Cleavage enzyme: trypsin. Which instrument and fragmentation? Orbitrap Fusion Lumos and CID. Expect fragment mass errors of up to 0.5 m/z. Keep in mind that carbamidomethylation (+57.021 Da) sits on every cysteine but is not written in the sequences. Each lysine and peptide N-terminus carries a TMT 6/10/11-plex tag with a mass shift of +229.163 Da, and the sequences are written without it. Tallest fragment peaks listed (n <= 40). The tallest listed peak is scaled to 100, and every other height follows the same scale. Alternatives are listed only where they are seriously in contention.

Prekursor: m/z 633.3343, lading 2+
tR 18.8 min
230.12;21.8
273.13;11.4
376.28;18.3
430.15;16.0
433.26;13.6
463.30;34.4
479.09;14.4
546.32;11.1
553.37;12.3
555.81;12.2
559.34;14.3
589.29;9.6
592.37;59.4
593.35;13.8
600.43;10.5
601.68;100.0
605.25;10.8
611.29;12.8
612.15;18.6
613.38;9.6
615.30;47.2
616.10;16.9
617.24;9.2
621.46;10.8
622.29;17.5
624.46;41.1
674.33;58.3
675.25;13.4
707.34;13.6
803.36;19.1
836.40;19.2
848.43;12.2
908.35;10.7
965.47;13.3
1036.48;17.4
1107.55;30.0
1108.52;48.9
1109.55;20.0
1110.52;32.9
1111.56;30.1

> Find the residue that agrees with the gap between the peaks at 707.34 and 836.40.
The distance between the peaks is 129.06, which fits the residue mass of glutamate (E), 129.04.

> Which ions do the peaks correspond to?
{"y1 +K": 376.28, "y2 +S": 463.30, "y3 +E": 592.37, "y4 +D": 707.34, "y5 +E": 836.40, "y6 +E": 965.47, "b2 +AE": 430.15, "b3 +E": 559.34, "b4 +D": 674.33, "b5 +E": 803.36, "a1": 273.13, "parent-H2O^2": 624.46, "y3 13C": 593.35, "b4 13C": 675.25}

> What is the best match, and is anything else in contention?
1. AEEDESK (0.99)

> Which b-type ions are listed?
b2, b3, b4 and b5.

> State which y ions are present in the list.
y1, y2, y3, y4, y5 and y6.

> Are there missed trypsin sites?
Missed sites: 0.